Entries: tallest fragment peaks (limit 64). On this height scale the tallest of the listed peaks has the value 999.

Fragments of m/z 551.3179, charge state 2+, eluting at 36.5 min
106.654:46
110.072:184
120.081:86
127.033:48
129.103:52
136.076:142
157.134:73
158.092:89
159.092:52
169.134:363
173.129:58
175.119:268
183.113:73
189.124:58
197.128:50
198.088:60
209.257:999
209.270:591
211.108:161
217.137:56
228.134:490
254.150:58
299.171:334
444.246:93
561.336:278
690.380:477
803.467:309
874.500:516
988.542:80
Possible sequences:
#1 INALETTLAR, firm
Precursor error: +2.1 ppm
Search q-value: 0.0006
Residues whose order the peaks leave open: T6-A9
Ions assigned:
mz,ion
874.500,y(8)
228.134,b(2)
690.380,y(6)
299.171,b(3)
803.467,y(7)
561.336,y(5)
175.119,y(1)
211.108,b(2)-NH3
158.092,y(1)-NH3
988.542,y(9)

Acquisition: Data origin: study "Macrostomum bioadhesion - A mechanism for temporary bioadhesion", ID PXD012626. In terms of species, the sample is from Macrostomum lignano. Digested with trypsin. Mass spectrometer: Q Exactive. Fragmentation method: HCD.